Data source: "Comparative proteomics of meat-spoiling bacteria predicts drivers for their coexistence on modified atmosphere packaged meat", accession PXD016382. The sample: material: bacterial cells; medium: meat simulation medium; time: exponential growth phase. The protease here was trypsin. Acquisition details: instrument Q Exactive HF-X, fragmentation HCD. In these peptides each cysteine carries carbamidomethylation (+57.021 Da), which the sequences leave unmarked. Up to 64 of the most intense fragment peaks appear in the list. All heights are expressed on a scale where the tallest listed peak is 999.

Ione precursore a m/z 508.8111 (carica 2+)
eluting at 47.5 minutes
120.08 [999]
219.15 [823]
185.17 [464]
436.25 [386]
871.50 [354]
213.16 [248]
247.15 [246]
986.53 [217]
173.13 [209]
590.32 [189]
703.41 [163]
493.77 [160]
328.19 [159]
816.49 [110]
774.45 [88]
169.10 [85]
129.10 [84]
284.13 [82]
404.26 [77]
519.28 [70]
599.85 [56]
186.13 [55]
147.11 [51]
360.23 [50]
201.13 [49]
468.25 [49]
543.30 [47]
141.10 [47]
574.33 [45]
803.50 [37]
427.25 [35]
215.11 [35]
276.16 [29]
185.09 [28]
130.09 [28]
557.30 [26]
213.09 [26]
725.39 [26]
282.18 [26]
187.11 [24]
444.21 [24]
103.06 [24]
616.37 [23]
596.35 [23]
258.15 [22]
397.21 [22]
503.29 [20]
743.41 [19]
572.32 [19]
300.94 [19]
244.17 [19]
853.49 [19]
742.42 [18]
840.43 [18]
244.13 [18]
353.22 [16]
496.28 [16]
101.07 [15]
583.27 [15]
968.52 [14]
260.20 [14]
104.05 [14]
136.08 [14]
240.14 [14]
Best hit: TVSLIENLK
How sure: 60%
Runners-up: TVLSIENLK, probability 5%; something else, probability 35%
These differ by one swap of neighbours.
Measured neutral mass: 1015.608 Da
Identified fragments (first sequence): y1-H2O (129.10) | y1-NH3 (130.09) | y1 (147.11) | a2 (173.13) | b2 (201.13) | y2 (260.20) | y4 (503.29) | y5 (616.37) | y7 (816.49)